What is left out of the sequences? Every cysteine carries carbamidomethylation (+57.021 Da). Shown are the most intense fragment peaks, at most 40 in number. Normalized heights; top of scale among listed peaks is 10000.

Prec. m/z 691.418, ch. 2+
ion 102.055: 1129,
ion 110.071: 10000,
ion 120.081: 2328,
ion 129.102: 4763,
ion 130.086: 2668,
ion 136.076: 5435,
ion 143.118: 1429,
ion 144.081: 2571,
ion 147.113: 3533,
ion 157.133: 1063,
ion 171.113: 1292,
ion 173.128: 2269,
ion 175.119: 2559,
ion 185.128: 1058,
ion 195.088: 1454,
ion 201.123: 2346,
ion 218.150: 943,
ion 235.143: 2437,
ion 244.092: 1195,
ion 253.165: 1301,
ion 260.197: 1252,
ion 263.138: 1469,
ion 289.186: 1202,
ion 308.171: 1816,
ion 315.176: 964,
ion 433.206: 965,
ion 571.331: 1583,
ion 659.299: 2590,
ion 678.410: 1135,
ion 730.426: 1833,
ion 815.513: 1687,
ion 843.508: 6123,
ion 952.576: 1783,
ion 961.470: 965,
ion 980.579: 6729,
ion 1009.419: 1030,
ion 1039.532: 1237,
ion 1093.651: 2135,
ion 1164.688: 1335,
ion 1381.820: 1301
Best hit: IRPTYVIHLAAK
Probability: 99%
Modified residues: none; Elemental formula: C65H108N18O15; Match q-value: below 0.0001; Precursor neutral mass: 1380.821 Da; Order not shown by the fragments: I1-V6, H8-L9
What each peak is:
ion 102.055: 1129 (unknown),
ion 110.071: 10000 (immonium H),
ion 120.081: 2328 (unknown),
ion 129.102: 4763 (y1-H2O),
ion 130.086: 2668 (y1-NH3),
ion 136.076: 5435 (immonium Y),
ion 143.118: 1429 (unknown),
ion 144.081: 2571 (unknown),
ion 147.113: 3533 (y1),
ion 157.133: 1063 (LA-CO internal),
ion 171.113: 1292 (unknown),
ion 173.128: 2269 (unknown),
ion 175.119: 2559 (unknown),
ion 185.128: 1058 (LA internal),
ion 195.088: 1454 (unknown),
ion 201.123: 2346 (y2-NH3),
ion 218.150: 943 (y2),
ion 235.143: 2437 (YV-CO internal),
ion 244.092: 1195 (unknown),
ion 253.165: 1301 (b2-NH3),
ion 260.197: 1252 (unknown),
ion 263.138: 1469 (YV internal),
ion 289.186: 1202 (y3),
ion 308.171: 1816 (unknown),
ion 315.176: 964 (unknown),
ion 433.206: 965 (unknown),
ion 571.331: 1583 (unknown),
ion 659.299: 2590 (unknown),
ion 678.410: 1135 (unknown),
ion 730.426: 1833 (b6),
ion 815.513: 1687 (a7),
ion 843.508: 6123 (b7),
ion 952.576: 1783 (unknown),
ion 961.470: 965 (unknown),
ion 980.579: 6729 (unknown),
ion 1009.419: 1030 (unknown),
ion 1039.532: 1237 (unknown),
ion 1093.651: 2135 (b9),
ion 1164.688: 1335 (b10),
ion 1381.820: 1301 (unknown)

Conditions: The sample was taken from Schistosoma mansoni. Sample conditions: material: male posterior third (back end); time: adult, 45 days after mouse infection; sex: male. Proteins were cut into peptides with trypsin.